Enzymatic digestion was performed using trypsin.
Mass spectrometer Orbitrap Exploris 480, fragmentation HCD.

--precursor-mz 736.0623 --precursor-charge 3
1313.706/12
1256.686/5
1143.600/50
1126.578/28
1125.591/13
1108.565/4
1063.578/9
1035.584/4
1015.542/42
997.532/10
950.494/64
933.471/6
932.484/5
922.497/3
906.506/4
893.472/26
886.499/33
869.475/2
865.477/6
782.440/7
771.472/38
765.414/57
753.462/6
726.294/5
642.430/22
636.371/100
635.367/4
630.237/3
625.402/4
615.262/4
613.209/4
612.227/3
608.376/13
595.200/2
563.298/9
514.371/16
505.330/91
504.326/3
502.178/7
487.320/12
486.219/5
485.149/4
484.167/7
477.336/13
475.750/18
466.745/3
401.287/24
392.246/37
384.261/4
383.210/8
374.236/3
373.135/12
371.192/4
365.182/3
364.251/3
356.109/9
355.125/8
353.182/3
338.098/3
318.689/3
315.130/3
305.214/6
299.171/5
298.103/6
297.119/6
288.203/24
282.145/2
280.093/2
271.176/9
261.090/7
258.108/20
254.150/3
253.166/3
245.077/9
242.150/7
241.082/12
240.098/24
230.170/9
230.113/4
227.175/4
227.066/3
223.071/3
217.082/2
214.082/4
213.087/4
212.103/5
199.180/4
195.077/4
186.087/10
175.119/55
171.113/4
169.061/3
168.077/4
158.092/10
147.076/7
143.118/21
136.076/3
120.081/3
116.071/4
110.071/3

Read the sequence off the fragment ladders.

A precursor at m/z 736.0623 with charge 3+ means a neutral mass of 2205.165 Da.

y ladder, starting at 19.018 for water plus a proton, read from the C-terminus:
y1 175.119: +156.101 = R
y2 288.203: +113.084 = L/I
y3 401.287: +113.084 = L/I
y4 514.371: +113.084 = L/I
y5 642.430: +128.059 = Q
y6 771.472: +129.042 = E
y7 886.499: +115.027 = D
y8 1015.542: +129.043 = E
y9 1143.600: +128.058 = Q
y10 1256.686: +113.086 = L/I
y11 1313.706: +57.020 = G
Gap between the last y ion and the whole peptide (MH+): 892.47 = an unread stretch

The b ions, taken from the N-terminus, build up from a proton (1.007):
b1 392.246: +391.239 = S with the terminal +304.21
b2 505.330: +113.084 = L/I
b3 636.371: +131.041 = M
b4 765.414: +129.043 = E
b5 893.472: +128.058 = Q
b6 950.494: +57.022 = G
b7 1063.578: +113.084 = L/I

Matched to [+304.2071]-SLMEQGIQEDEQLLLR, 2205.164 Da calc. The steps do not tell L from I, so the letters chosen there are not shown by the ladders.

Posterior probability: 0.99
Peak assignments: 143.118 -> internal GI-CO, 158.092 -> y1-NH3, 171.113 -> internal GI, 175.119 -> y1, 186.087 -> internal QG, 199.180 -> internal LL-CO, 217.082 -> internal ED-CO, 227.066 -> internal ED-H2O, 227.175 -> internal LL, 230.113 -> internal EQ-CO, 240.098 -> internal EQ-H2O, 242.150 -> internal IQ, 245.077 -> internal ED, 258.108 -> internal EQ, 261.090 -> internal ME, 271.176 -> y2-NH3, 288.203 -> y2, 297.119 -> internal EQG-H2O, 299.171 -> internal QGI, 305.214 -> tag ion, 315.130 -> internal EQG, 353.182 -> internal IQE-H2O, 355.125 -> internal QED-H2O, 364.251 -> a1, 371.192 -> internal IQE, 373.135 -> internal QED, 384.261 -> y3-NH3, 392.246 -> b1, 401.287 -> y3, 477.336 -> a2, 486.219 -> internal IQED, 487.320 -> b2-H2O, 502.178 -> internal QEDE, 505.330 -> b2, 514.371 -> y4, 563.298 -> y9-H2O²⁺, 608.376 -> a3, 625.402 -> y5-NH3, 636.371 -> b3, 642.430 -> y5, 753.462 -> y6-H2O, 765.414 -> b4, 771.472 -> y6, 865.477 -> a5, 869.475 -> y7-NH3, 886.499 -> y7, 893.472 -> b5, 922.497 -> a6, 932.484 -> b6-H2O, 933.471 -> b6-NH3, 950.494 -> b6, 997.532 -> y8-H2O, 1015.542 -> y8, 1035.584 -> a7, 1063.578 -> b7, 1125.591 -> y9-H2O, 1126.578 -> y9-NH3, 1143.600 -> y9, 1256.686 -> y10, 1313.706 -> y11